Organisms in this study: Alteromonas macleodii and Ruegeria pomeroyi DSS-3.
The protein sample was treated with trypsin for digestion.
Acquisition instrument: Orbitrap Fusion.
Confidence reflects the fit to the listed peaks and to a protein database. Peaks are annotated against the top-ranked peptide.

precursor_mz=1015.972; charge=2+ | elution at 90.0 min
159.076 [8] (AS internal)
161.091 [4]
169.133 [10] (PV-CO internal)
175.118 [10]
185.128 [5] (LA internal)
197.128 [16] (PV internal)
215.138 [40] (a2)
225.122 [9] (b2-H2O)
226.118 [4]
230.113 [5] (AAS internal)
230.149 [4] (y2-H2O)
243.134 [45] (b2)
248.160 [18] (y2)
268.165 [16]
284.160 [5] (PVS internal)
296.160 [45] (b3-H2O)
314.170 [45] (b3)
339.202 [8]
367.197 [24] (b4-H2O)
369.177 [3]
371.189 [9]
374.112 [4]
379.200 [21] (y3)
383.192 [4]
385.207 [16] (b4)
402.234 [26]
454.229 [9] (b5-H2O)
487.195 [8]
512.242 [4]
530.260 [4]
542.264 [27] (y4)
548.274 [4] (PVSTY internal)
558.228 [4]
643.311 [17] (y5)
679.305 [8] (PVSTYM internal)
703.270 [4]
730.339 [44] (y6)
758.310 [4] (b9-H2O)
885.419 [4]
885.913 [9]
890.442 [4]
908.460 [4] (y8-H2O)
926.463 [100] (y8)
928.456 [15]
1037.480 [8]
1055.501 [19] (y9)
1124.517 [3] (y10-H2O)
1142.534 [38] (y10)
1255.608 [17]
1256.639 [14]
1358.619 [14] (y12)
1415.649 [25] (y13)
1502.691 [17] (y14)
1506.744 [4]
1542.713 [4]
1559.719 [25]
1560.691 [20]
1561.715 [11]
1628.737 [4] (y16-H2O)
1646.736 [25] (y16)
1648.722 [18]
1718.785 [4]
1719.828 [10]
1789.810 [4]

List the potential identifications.
1. ELAASGSGCLSEPVSTYMTK 0.99

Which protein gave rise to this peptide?
CBS domain protein (SPO2201, Q5LRC8, Ruegeria pomeroyi), residues 60 to 79.

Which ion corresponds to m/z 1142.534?
m/z 1142.534, ion y10, the last 10 residues (SEPVSTYMTK), charge 1+.

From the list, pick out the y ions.
y2, y3, y4, y5, y6, y8, y9, y10, y12, y13, y14 and y16.